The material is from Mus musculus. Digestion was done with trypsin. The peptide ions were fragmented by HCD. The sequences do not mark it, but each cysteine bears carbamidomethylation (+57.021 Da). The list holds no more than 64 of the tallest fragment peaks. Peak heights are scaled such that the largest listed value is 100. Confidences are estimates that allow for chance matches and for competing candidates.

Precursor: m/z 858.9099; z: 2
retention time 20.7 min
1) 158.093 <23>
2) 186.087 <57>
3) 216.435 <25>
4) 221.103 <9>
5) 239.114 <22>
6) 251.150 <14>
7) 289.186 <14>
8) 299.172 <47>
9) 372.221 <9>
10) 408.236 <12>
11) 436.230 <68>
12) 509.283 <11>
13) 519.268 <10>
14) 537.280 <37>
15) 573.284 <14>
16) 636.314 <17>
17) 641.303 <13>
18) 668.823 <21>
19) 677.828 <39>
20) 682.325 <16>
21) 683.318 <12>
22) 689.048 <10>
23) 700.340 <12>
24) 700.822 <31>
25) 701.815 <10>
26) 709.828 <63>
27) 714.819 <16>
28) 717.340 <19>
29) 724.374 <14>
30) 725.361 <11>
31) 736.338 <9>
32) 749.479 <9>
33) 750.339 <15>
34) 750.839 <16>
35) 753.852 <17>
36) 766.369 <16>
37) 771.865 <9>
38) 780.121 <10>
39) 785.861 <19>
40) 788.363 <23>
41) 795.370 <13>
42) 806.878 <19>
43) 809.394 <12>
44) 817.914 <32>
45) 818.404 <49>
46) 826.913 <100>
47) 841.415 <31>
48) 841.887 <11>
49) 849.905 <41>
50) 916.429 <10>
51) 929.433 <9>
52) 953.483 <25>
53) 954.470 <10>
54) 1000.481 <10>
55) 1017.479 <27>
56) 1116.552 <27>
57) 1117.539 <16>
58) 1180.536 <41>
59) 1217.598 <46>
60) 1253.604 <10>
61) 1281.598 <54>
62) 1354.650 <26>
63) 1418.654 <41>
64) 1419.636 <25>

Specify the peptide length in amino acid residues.
16 residues in total.

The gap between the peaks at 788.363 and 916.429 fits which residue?
It works out to 128.066, which fits glutamine (Q) (residue mass 128.059).

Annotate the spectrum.
158.09  a2
186.09  b2
221.10  HT-H2O internal
239.11  HT internal
251.15  IH internal
289.19  y3
299.17  b3
408.24  a4
436.23  b4
509.28  a5
519.27  b5-H2O
537.28  b5
573.28  y5
641.30  b12++
677.83  y13-CH4SO++
682.33  b6-H2O
683.32  b6-NH3
700.34  b6
700.82  y13-H2O++
709.83  y13++
714.82  b13++
717.34  y7
724.37  y8-CH4SO
750.34  b14++
750.84  b14++ 13C
766.37  y14++
785.86  b15++
788.36  y8
826.91  precursor-CH4SO++
849.91  precursor-H2O++
916.43  y9
953.48  y10-CH4SO
1000.48  b9
1017.48  y10
1180.54  y11
1217.60  y12-CH4SO
1253.60  a12
1281.60  b12
1354.65  y13-CH4SO
1418.65  y13

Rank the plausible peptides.
NAIHTYTQAGSHM[+15.9949]AAK (98%)

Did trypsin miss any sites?
No.

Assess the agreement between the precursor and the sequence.
Referenced to the computed m/z of 858.9098, the error is +0.2 ppm.

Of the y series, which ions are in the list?
y3, y5, y7, y8, y9, y10, y11, y13 and y14.

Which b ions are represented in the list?
b2, b3, b4, b5, b6, b9, b12, b13, b14 and b15.